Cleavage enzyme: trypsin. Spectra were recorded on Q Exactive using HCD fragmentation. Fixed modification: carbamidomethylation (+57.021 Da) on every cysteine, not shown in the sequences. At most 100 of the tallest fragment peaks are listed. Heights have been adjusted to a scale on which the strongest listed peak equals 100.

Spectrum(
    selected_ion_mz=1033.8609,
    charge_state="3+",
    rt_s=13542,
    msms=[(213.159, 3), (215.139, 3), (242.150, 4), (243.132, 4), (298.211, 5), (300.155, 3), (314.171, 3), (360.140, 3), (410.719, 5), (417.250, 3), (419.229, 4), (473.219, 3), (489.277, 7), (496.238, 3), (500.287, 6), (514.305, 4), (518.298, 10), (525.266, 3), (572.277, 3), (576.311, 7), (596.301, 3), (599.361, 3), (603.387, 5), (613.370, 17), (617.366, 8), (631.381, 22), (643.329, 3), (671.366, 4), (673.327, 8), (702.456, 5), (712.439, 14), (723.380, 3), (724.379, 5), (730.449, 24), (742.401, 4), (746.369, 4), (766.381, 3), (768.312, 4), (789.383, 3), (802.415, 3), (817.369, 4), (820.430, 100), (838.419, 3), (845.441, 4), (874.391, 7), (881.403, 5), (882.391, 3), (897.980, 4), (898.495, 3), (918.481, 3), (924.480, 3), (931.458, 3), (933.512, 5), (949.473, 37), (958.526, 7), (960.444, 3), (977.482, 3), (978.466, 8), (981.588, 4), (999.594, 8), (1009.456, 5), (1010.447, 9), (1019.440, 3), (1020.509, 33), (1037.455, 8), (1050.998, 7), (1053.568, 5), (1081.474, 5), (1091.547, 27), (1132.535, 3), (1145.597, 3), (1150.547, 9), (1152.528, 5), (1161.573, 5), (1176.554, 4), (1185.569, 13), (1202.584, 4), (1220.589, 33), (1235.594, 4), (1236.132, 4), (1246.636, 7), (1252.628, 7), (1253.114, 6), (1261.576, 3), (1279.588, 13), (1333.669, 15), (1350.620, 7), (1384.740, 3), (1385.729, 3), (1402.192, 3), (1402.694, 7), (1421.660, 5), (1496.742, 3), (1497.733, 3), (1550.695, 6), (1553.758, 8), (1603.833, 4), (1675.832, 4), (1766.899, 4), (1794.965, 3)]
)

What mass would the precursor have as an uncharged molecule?
A neutral mass of 3098.561 Da follows from (m/z − 1.00728) × 3.

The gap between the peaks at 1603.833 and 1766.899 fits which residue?
A residue mass of 163.063, that of tyrosine (Y), matches the observed gap of 163.066.

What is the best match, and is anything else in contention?
LVTFGIVPTAPETGYGYIEAAEPFSGGSLR
Estimated confidence: 99%
Other possibilities: none in contention

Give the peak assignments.
213.159 -> b2, 215.139 -> internal IE-28, 243.132 -> internal IE, 314.171 -> internal IEA, 410.719 -> y8^2+, 417.250 -> internal FGIV, 419.229 -> internal TFGI, 489.277 -> y5, 496.238 -> internal PTAPE, 500.287 -> b5-18, 518.298 -> b5, 576.311 -> y6, 603.387 -> a6, 613.370 -> b6-18, 631.381 -> b6, 702.456 -> a7, 712.439 -> b7-18, 723.380 -> y7, 730.449 -> b7, 802.415 -> y8-18, 820.430 -> y8, 931.458 -> y9-18, 949.473 -> y9, 999.594 -> b10, 1020.509 -> y10, 1050.998 -> y20^2+, 1091.547 -> y11, 1176.554 -> y23-18^2+, 1185.569 -> y23^2+, 1202.584 -> y12-18, 1220.589 -> y12, 1333.669 -> y13, 1496.742 -> y14, 1497.733 -> y14 iso1, 1553.758 -> y15, 1603.833 -> b16, 1766.899 -> b17

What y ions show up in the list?
y5, y6, y7, y8, y9, y10, y11, y12, y13, y14, y15, y20 and y23.

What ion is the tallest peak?
m/z 820.430 is y8: the last 8 residues (PFSGGSLR), charge 1+.

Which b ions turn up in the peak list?
b2, b5, b6, b7, b10, b16 and b17.

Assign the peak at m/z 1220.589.
m/z 1220.589 is y12: the last 12 residues (EAAEPFSGGSLR), charge 1+.